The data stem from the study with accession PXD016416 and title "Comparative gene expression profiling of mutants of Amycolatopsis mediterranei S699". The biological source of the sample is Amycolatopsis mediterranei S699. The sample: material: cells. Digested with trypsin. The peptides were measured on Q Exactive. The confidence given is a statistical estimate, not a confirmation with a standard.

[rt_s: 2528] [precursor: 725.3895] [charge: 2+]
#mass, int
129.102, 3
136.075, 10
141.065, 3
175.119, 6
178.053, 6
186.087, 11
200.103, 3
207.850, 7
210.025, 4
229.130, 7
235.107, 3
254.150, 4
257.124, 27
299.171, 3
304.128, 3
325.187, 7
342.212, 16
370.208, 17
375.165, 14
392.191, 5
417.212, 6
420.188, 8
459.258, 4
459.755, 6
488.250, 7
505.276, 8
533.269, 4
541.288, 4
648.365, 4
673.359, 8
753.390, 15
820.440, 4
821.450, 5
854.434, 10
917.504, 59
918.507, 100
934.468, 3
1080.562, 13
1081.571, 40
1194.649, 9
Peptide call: GGAALYPTATATTVR 0.99
Calculated mass: 1448.7623 Da; Mass error: +1.5 ppm; Matched intensity: 40%; Bonds covered: 6 of 14; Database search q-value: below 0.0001; Protein match: YCII-related domain-containing protein (RAM_47100, A0A9R0P7Z0); Position in protein: 40-54; Organism: Amycolatopsis mediterranei; Residues whose order the peaks leave open: G1-A3, P7-A9, T10-V14
Fragment ions: {"136.075": "imm. Y", "175.119": "y1+", "186.087": "b3+", "200.103": "internal GAA", "229.130": "a4+", "257.124": "b4+", "342.212": "a5+", "370.208": "b5+", "459.258": "y9++", "505.276": "a6+", "533.269": "b6+", "648.365": "y6+", "917.504": "y9+", "1080.562": "y10+"}